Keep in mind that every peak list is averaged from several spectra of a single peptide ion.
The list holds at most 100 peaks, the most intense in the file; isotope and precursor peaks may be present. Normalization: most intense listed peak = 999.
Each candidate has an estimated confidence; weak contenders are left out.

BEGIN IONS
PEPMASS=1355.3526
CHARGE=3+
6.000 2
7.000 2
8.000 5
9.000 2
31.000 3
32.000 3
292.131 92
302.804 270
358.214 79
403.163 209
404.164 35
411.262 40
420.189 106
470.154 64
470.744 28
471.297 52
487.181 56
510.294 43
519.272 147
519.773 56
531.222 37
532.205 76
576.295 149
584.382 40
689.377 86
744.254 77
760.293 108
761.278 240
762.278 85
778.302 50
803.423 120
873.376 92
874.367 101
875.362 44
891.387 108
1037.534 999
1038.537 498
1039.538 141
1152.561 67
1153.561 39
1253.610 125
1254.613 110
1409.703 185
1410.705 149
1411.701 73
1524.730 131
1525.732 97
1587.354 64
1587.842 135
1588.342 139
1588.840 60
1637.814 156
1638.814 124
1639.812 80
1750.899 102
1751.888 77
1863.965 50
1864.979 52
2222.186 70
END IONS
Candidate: QYQENDLPDLIASLDQPFLLILDGVTDPHNLGAC[Carbamidomethyl]LR (confidence 90%)
PTMs: carbamidomethylation on C34
Elemental formula: C180H283N47O58S
Calculated mass: 4063.0361 Da
Bond coverage: 17 of 35
Residues the ladder does not order: Q1-Y2, E4-D6, P8-L19, G24-V25, A33-R36
Annotation: 292.13 b2 | 358.21 int PFL | 403.16 b3-NH3 | 404.16 b3-NH3 isotope | 420.19 b3 | 470.74 y8++ | 471.30 int PFLL | 487.18 int QEND | 510.29 int PDLIA | 519.27 y4 | 531.22 b4-H2O | 532.21 b4-NH3 | 576.30 y5 | 584.38 int PFLLI | 689.38 y6 | 760.29 b6-H2O | 761.28 b6-NH3 | 762.28 b6-NH3 isotope | 778.30 b6 | 803.42 y7 | 873.38 b7-H2O | 874.37 b7-NH3 | 875.36 b7-NH3 isotope | 891.39 b7 | 1037.53 y9 | 1038.54 y9 isotope | 1039.54 y9 2nd isotope | 1152.56 y10 | 1153.56 y10 isotope | 1253.61 y11 | 1254.61 y11 isotope | 1409.70 y13 | 1410.71 y13 isotope | 1411.70 y13 2nd isotope | 1524.73 y14 | 1525.73 y14 isotope | 1587.35 y29++ | 1587.84 y29++ isotope | 1588.34 y29++ 2nd isotope | 1588.84 y29++ 3rd isotope | 1637.81 y15 | 1638.81 y15 isotope | 1639.81 y15 2nd isotope | 1750.90 y16 | 1751.89 y16 isotope | 1863.97 y17 | 1864.98 y17 isotope

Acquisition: Species of origin: Escherichia coli. Fragmentation = HCD.